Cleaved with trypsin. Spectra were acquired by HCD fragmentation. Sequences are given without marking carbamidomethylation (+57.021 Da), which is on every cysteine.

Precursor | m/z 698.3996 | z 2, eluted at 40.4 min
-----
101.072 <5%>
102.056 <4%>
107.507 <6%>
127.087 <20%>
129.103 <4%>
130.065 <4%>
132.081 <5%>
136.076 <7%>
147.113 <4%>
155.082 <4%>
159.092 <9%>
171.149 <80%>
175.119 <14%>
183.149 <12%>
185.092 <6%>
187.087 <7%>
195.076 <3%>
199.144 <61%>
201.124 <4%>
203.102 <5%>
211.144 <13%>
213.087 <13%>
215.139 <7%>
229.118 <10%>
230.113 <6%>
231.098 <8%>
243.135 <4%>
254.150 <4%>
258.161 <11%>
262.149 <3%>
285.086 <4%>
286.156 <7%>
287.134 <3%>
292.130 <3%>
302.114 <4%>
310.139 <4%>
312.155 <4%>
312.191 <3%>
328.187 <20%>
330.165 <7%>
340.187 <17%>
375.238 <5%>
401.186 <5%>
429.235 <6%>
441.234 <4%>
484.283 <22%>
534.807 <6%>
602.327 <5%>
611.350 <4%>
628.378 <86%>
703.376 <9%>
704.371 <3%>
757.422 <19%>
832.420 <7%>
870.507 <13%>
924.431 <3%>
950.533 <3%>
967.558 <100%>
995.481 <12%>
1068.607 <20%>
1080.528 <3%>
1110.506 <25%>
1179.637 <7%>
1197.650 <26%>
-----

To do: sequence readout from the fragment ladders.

Precursor neutral mass is 1394.785 Da (m/z 698.3996, charge state 2+).

y series from the C-terminal end, starting value H2O + H+ (19.018):
y1 175.119: +156.101 = R
y2 262.149: +87.030 = S
y3 375.238: +113.089 = L/I
y? 628.378: +253.140 = a gap that fits P + R (order open)
y? 757.422: +129.044 = E
y? 870.507: +113.085 = L/I
y? 967.558: +97.051 = P
y? 1068.607: +101.049 = T
y? 1197.650: +129.043 = E
Last y ion to whole peptide (MH+): 198.14 = tentatively V + V

b ladder, read from the N-terminal end, beginning with a proton (1.007):
b2 199.144: +198.137 = tentatively V + V
b3 328.187: +129.043 = E
b4 429.235: +101.048 = T

These steps get as far as (198.137 Da)ETPLE(253.140 Da)LSR, leaving the gaps open. Mass does not tell L from I, so L stands for either.

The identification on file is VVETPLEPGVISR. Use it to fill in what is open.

Gap 198.137 -> VV (198.137)
Gap 253.140 -> PGV (253.143)
Its calculated mass is 1394.777 Da, and the precursor gives 1394.785.

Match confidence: 0.99
Assigned peaks:
102.056 Imm-E
127.087 int. PG-28
155.082 int. PG
171.149 a2
175.119 y1
183.149 int. PL-28
199.144 b2
201.124 int. IS
203.102 int. ET-28
211.144 int. PL
213.087 int. ET-18
215.139 int. LE-28
229.118 int. VE
231.098 int. ET
243.135 int. LE
254.150 int. PGV
262.149 y2
312.155 int. VET-18
312.191 int. TPL
328.187 b3
330.165 int. VET
340.187 int. PLE
375.238 y3
429.235 b4
441.234 int. ETPL
484.283 y9^2+
534.807 y10^2+
611.350 y6-17
628.378 y6
757.422 y7
870.507 y8
950.533 y9-17
967.558 y9
1068.607 y10
1179.637 y11-18
1197.650 y11